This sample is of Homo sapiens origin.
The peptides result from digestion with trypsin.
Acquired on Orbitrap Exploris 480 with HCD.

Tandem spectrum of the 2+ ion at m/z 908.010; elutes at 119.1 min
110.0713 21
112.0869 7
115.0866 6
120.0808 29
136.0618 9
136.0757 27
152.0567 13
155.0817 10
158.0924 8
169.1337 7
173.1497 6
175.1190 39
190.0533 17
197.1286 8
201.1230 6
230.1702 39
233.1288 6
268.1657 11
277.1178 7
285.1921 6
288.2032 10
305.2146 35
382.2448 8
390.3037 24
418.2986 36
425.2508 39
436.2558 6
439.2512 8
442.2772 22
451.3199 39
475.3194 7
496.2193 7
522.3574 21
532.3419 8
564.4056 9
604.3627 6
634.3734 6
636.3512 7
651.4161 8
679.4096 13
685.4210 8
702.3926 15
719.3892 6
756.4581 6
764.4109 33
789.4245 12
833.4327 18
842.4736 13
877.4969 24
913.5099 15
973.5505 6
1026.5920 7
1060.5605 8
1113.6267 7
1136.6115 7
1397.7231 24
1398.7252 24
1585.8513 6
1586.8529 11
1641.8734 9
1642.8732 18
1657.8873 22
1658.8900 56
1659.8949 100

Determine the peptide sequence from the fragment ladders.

Precursor m/z = 908.010, charge = 2+, neutral mass = 1814.005 Da.

y ladder as read from the C-terminus, with water plus a proton (19.018) as the base:
y1 175.1190: +156.1012 = R
y2 288.2032: +113.0842 = L/I
y4 442.2772: +154.0740 = a gap that fits G + P (order open)
y6 702.3926: +260.1154 = a gap that fits L/I + M(+15.99), or P + Y (order open)
y7 789.4245: +87.0319 = S
y9 973.5505: +184.1260 = a gap that fits A + L/I (order open)
y10 1136.6115: +163.0610 = Y
y? 1397.7231: +261.1116 = a gap that fits F + N (order open)
Mass difference, last y ion to MH+: 417.29 = L/I with the terminal +304.21

b ions: N-terminus first, starting mass one proton (1.007):
b1 418.2986: +417.2913 = L/I with the terminal +304.21
b2 475.3194: +57.0208 = G
b3 532.3419: +57.0225 = G
b4 679.4096: +147.0677 = F
b5 842.4736: +163.0640 = Y
b6 913.5099: +71.0363 = A
b7 1026.5920: +113.0821 = L/I
b8 1113.6267: +87.0347 = S

Together the steps give [TMTpro]-LGGFYALS[gap 260.1154][gap 154.0740]LR, with each open stretch written as its mass. Any L could be I.

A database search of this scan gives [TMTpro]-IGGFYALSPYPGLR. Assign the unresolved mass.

Gap 260.1154 -> PY (260.116)
Gap 154.0740 -> PG (154.074)
Total: 1814.005 Da calculated, 1814.005 Da from the precursor.

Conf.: secure
Peak assignments: 175.1190 y1, 288.2032 y2, 442.2772 y4, 702.3926 y6, 789.4245 y7, 973.5505 y9, 1136.6115 y10, 1397.7231 y13, 418.2986 b1, 475.3194 b2, 532.3419 b3, 679.4096 b4, 842.4736 b5, 913.5099 b6, 1026.5920 b7, 1113.6267 b8, 158.0924 y1-NH3, 425.2508 y4-NH3, 390.3037 a1, 651.4161 a4, 268.1657 internal PGL, 112.0869 imm R-NH3, 120.0808 imm F, 136.0757 imm Y, 305.2146 cleaved tag, 1398.7252 y13 iso1